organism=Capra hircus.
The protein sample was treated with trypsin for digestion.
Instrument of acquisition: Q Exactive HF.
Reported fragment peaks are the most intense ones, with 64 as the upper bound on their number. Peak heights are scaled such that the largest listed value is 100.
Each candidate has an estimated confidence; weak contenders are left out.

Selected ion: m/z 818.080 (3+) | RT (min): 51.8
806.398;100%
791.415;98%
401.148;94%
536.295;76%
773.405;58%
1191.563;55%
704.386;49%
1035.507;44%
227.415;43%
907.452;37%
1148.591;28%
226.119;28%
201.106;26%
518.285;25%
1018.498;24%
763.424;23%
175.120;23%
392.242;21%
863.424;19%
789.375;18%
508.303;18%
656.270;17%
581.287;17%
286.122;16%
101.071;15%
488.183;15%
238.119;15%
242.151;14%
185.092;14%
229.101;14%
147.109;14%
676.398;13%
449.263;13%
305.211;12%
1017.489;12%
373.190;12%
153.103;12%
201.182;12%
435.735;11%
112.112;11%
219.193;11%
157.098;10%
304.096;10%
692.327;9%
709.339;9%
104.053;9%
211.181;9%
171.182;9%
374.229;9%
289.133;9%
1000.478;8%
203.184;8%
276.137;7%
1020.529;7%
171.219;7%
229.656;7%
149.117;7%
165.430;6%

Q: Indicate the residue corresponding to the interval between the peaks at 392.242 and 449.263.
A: The interval measures 57.021 and matches glycine (G), residue mass 57.021.

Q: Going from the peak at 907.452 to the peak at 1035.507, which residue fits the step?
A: Observed difference: 128.055. Matching residue: glutamine (Q). Residue mass: 128.059.

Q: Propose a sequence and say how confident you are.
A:
1. (itraq8)-SGSPASPMGDILQTPQFQMR: 0.99

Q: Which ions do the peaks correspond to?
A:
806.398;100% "y6"
791.415;98% "b6"
401.148;94% "internal PMGD"
536.295;76% "b3"
773.405;58% "b6-H2O"
1191.563;55% "b10"
704.386;49% "b5"
1035.507;44% "y8"
227.415;43% "?"
907.452;37% "y7"
1148.591;28% "y9"
226.119;28% "internal PQ"
201.106;26% "internal PM-CO"
518.285;25% "b3-H2O"
1018.498;24% "y8-NH3"
763.424;23% "a6"
175.120;23% "y1"
392.242;21% "b1"
863.424;19% "?"
789.375;18% "y6-NH3"
508.303;18% "a3"
656.270;17% "?"
581.287;17% "y4"
286.122;16% "internal PMG"
101.071;15% "Imm-Q"
488.183;15% "?"
238.119;15% "?"
242.151;14% "internal LQ"
185.092;14% "internal SP"
229.101;14% "internal PM"
147.109;14% "?"
676.398;13% "a5"
449.263;13% "b2"
305.211;12% "intact tag"
1017.489;12% "y8-H2O"
373.190;12% "?"
153.103;12% "?"
201.182;12% "?"
435.735;11% "?"
112.112;11% "?"
219.193;11% "?"
157.098;10% "internal SP-CO"
304.096;10% "internal MGD"
692.327;9% "y5-NH3"
709.339;9% "y5"
104.053;9% "Imm-M"
211.181;9% "?"
171.182;9% "?"
374.229;9% "?"
289.133;9% "y2-NH3"
1000.478;8% "?"
203.184;8% "?"
276.137;7% "internal QF"
1020.529;7% "?"
171.219;7% "?"
229.656;7% "?"
149.117;7% "?"
165.430;6% "?"

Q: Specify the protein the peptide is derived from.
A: Nuclear mitotic apparatus protein 1 (NUMA1, A0A452DV52), residues 197 to 216; it is shared, with other genes numbering 6.